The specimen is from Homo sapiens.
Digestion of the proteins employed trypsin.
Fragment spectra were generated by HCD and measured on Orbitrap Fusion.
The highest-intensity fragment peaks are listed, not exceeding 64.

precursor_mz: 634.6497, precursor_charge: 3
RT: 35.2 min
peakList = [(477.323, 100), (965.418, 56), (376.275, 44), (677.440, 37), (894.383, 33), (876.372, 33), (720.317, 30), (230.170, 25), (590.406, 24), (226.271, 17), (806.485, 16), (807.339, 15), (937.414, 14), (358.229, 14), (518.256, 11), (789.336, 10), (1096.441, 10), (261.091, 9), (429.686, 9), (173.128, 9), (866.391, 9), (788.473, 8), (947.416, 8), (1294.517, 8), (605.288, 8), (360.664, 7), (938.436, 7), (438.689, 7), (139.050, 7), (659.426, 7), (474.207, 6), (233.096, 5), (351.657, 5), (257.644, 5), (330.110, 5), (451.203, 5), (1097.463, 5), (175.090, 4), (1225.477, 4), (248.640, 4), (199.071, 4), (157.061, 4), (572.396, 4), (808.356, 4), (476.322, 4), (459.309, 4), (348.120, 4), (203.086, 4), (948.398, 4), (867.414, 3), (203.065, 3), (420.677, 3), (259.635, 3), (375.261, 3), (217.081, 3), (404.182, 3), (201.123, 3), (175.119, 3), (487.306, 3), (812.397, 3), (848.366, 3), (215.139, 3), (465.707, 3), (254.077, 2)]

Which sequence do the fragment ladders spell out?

For the precursor at m/z 634.6497 in charge state 3+, the neutral mass is 1900.927 Da.

y series, read from the C-terminus, starting from water plus a proton (19.018):
y1 376.275: +357.257 = K(+229.16)
y2 477.323: +101.048 = T
y3 590.406: +113.083 = L/I
y4 677.440: +87.034 = S
y5 806.485: +129.045 = E
Whole peptide (MH+) minus the last y ion: 1095.45 = unidentified residues

With a proton (1.007) as the starting point, the b ladder from the N-terminus reads:
b1 358.229: +357.222 = Q with the terminal +229.16
b2 518.256: +160.027 = C(+57.02)
b3 605.288: +87.032 = S
b4 720.317: +115.029 = D
b5 807.339: +87.022 = S
b6 894.383: +87.044 = S
b7 965.418: +71.035 = A
b8 1096.441: +131.023 = M

Assigned peptide (tmt)-QC(cam)SDSSAMESLTK(tmt), theoretical mass 1900.928 Da. Note that the steps do not separate L from I.

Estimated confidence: confident
Fragment assignments: 477.323 y2, 965.418 b7, 376.275 y1, 677.440 y4, 894.383 b6, 876.372 b6-H2O, 720.317 b4, 230.170 whole tag, 590.406 y3, 806.485 y5, 807.339 b5, 358.229 b1, 518.256 b2, 789.336 b5-H2O, 1096.441 b8, 261.091 ME internal, 173.128 SL-CO internal, 866.391 a6, 788.473 y5-H2O, 947.416 b7-H2O, 1294.517 b10-H2O, 605.288 b3, 659.426 y4-H2O, 233.096 ME-CO internal, 330.110 MES-H2O internal, 175.090 AM-CO internal, 199.071 ES-H2O internal, 572.396 y3-H2O, 459.309 y2-H2O, 348.120 MES internal, 203.086 AM internal, 948.398 b7-NH3, 203.065 SD internal, 217.081 ES internal, 201.123 SL internal, 215.139 LT internal